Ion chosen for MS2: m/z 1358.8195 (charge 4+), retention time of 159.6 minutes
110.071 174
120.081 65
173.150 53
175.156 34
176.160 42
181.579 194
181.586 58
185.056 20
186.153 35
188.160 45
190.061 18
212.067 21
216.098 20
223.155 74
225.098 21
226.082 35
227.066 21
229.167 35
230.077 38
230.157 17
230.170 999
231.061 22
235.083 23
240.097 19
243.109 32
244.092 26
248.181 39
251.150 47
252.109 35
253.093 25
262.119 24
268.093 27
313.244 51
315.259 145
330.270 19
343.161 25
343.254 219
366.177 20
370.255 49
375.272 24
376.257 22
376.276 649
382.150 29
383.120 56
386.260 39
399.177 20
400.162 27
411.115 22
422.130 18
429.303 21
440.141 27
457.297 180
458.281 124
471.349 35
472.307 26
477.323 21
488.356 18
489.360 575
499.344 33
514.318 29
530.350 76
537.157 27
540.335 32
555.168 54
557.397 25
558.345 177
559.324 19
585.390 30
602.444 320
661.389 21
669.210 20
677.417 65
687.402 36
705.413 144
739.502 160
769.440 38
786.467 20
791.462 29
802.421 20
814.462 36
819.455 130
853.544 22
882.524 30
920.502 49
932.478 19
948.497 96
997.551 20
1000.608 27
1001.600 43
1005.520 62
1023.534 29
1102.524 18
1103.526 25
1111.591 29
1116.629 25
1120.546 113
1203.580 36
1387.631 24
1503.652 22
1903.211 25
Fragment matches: 110.071: immonium H, 120.081: immonium F, 216.098: internal-NT, 223.155: internal-HL-CO, 226.082: internal-NE-H2O, 230.077: internal-DN, 230.170: cleaved tag, 231.061: internal-DD, 243.109: internal-NQ, 244.092: internal-NE, 251.150: internal-HL, 252.109: internal-NH, 262.119: internal-FN, 315.259: a1, 343.161: internal-IND, 343.254: b1, 370.255: y4^2, 376.276: y1, 399.177: internal-FNH, 429.303: a2, 457.297: b2, 471.349: y2-H2O, 472.307: internal-NK(tmt), 489.360: y2, 530.350: a3, 540.335: b3-H2O, 558.345: b3, 585.390: internal-INK(tmt), 602.444: y3, 677.417: a4, 687.402: b4-H2O, 705.413: b4, 739.502: y4, 791.462: a5, 802.421: b5-NH3, 819.455: b5, 853.544: y5, 920.502: a6, 948.497: b6, 1000.608: y6, 1005.520: b7, 1103.526: b8-NH3, 1120.546: b8, 1203.580: b9-H3PO4
Plausible peptides:
- (tmt)-INTFNEGDT(ph)S(ph)DDGDNQINDINK(tmt)LS(ph)DNNES(ph)EDDDFNHLIK(tmt) (0.75)

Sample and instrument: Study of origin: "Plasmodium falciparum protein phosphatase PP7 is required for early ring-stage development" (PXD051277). Sample from Plasmodium falciparum 3D7. Conditions of this sample: strain: 3D7 DiCre PP7-HA:loxP; material: schizonts (saponin-lysed parasite pellet); medium: RPMI 1640 with Albumax II in human erythrocytes; extract: SMOAC phosphopeptide enrichment, basic reversed-phase fractionation; tmt channels: vehicle (DMSO) vs rapamycin-induced PP7 disruption, 5 each; fraction: fraction 4. Enzymatic digestion was performed using trypsin. Fragment spectra were generated by HCD and measured on Orbitrap Eclipse.